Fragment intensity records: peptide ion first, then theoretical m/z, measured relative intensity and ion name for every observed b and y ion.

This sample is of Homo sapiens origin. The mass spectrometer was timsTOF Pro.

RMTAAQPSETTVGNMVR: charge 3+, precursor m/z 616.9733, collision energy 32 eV
405.228(277) y3
531.271(882) b5
576.292(1000) y5
659.329(908) b6
675.361(639) y6
776.408(546) y7
843.414(361) b8
877.456(613) y8
972.457(193) b9
1093.531(504) y10
1190.583(260) y11

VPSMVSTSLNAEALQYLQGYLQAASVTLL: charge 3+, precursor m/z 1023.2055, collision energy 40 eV
532.334(881) y5
902.465(1000) b9
1087.545(429) b11

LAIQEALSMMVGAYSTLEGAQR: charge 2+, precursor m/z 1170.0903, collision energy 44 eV
374.215(277) y3
426.271(398) b4
431.236(536) y4
560.279(385) y5
626.351(530) b6
673.363(343) y6
739.435(1000) b7
774.410(331) y7
826.467(271) b8
861.442(422) y8
957.507(349) b9
1024.506(66) y9
1088.548(151) b10
1095.543(193) y10
1152.564(361) y11
1187.616(349) b11
1244.638(265) b12
1251.633(229) y12
1382.673(337) y13

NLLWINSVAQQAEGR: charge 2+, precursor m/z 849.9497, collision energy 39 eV
341.218(1000) b3
361.183(530) y3
432.220(437) y4
527.298(503) b4
640.382(298) b5
688.337(503) y6
754.425(204) b6
759.374(122) y7
841.457(365) b7
858.443(254) y8
945.475(497) y9
1059.518(193) y10
1172.602(337) y11

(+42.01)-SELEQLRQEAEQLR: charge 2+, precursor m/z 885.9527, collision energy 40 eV
372.177(866) b3
416.262(722) y3
501.219(608) b4
616.341(1000) y5
742.362(516) b6
873.442(186) y7
898.463(701) b7
1355.644(361) b11

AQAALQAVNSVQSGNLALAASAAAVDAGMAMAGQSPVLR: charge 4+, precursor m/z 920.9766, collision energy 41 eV
271.140(171) b3
288.203(241) y2
342.177(118) b4
387.271(294) y3
455.261(385) b5
484.324(232) y4
515.279(253) y10^2
571.356(418) y5
583.320(206) b6
644.829(250) y13^2
654.357(238) b7
699.415(376) y6
702.342(129) y14^2
753.425(282) b8
756.436(1000) y7
827.473(506) y8
867.468(165) b9
901.948(262) y19^2
937.467(268) y20^2
954.500(132) b10
958.514(297) y9
972.985(253) y21^2
1029.527(56) y22^2
1029.551(253) y10
1053.569(165) b11
1160.591(56) y11
1181.627(141) b12
1217.613(215) y12
1268.659(188) b13
1288.650(156) y13
1403.677(106) y14
1439.724(132) b15

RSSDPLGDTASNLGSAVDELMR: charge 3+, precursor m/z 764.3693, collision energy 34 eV
331.172(763) b3
419.243(585) y3
446.199(593) b4
543.252(746) b5
544.254(729) b11^2
601.276(652) b12^2
646.319(780) y12^2
656.336(602) b6
663.313(1000) y5
681.838(76) y13^2
686.329(712) b14^2
713.358(602) b7
729.845(754) b15^2
762.381(788) y6
828.385(398) b8
833.419(754) y7
920.451(831) y8
929.432(593) b9
977.472(178) y9
1000.469(390) b10
1087.501(365) b11
1090.556(627) y10
1201.544(229) b12
1291.631(466) y12

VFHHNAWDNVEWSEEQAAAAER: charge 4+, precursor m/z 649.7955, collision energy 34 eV
375.199(159) y3
446.236(357) y4
504.228(445) b8^2
517.273(725) y5
561.249(1000) b9^2
588.310(483) y6
635.305(401) b5
675.305(357) b11^2
706.342(291) b6
716.369(401) y7
811.860(527) b13^2
892.421(176) b7
974.454(159) y9
1121.491(143) b9
1220.560(709) b10
1535.682(412) b12

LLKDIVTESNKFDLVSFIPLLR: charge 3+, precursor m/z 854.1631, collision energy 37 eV
470.297(629) b4
498.340(600) y4
583.381(244) b5
611.424(1000) y5
682.450(652) b6
724.437(682) y12^2
752.406(496) b13^2
808.948(570) b14^2
845.524(741) y7
858.483(645) b15^2
912.540(363) b8
940.020(563) y16^2
1032.075(719) b18^2
1103.609(719) y19^2
1172.704(370) y10

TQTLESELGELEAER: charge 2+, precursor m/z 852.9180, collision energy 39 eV
375.199(1000) y3
444.245(115) b4
504.241(336) y4
573.288(451) b5
617.325(522) y5
746.368(850) y6
803.389(566) y7
902.447(407) b8
916.473(549) y8
1045.516(257) y9
1132.548(389) y10
1261.591(292) y11
1374.675(283) y12
1475.722(80) y13
1603.781(80) y14

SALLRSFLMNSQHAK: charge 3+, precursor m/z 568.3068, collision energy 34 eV
408.195(1000) y7^2
444.769(646) b8^2
541.346(543) b5
628.378(389) b6
775.446(463) b7
778.904(509) b14^2
815.383(737) y7
888.530(451) b8